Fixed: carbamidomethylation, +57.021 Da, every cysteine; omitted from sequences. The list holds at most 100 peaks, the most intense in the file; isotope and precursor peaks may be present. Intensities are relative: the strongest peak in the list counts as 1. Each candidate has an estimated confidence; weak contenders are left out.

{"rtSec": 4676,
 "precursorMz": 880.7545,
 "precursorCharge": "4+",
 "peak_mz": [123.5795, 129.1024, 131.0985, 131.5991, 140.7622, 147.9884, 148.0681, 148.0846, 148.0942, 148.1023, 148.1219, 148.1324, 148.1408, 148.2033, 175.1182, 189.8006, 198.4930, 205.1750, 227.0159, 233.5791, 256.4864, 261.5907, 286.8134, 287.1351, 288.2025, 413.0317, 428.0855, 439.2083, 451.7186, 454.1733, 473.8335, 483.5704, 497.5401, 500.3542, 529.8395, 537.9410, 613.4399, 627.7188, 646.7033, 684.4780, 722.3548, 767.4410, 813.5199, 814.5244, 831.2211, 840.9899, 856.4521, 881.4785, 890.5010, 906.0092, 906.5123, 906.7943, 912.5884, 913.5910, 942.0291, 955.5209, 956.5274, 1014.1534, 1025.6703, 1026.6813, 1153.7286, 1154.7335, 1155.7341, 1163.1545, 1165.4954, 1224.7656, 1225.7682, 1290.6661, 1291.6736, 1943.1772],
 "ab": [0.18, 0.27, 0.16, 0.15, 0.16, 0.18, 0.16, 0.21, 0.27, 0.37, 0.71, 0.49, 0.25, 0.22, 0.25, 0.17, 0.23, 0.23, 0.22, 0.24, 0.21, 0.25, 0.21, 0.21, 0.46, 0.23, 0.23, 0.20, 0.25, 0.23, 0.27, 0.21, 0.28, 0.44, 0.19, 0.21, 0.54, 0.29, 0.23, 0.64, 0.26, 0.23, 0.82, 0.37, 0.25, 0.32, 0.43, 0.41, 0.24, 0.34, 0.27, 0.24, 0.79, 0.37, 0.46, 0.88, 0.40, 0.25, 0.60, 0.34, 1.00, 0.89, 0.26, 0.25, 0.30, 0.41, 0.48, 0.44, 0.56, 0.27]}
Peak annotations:
y1: 175.1182
y2: 288.2025
y4: 500.3542
y5: 613.4399
y6: 684.4780
y7: 813.5199
y8: 912.5884
y9: 1025.6703
y11: 1153.7286
y12: 1224.7656
b8: 856.4521
b9: 955.5209
b17++: 906.0092
internal TGQ: 287.1351
y7 iso1: 814.5244
b17++ iso1: 906.5123
y8 iso1: 913.5910
b9 iso1: 956.5274
y9 iso1: 1026.6813
y11 iso1: 1154.7335
y11 iso2: 1155.7341
y12 iso1: 1225.7682
Best match: KAINVSDQVPAKTTLLMATGQQAGALVEALLVLR, probability 90%
Mods: none
Elemental formula: C155H271N43O47S
Theoretical neutral mass: 3518.9858 Da
Cleavages seen: 13 of 33
Protein: Bifunctional chorismate mutase/prephenate dehydratase (pheA, P0A9J9)
Species: Escherichia coli
Neutral mass: 3518.989 Da
Order not shown by the fragments: K1-Q8, P10-M17, A18-Q22, G24-A25, L31-V32

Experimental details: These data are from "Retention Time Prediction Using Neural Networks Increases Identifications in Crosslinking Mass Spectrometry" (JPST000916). Source organism: Escherichia coli. Recorded for this sample: material: Fanconi anaemia monoubiquitin ligase complex; extract: SCX fractionation; fraction: SCX 25 to 28. Peptides were generated by digestion with trypsin. Data were collected on Q Exactive.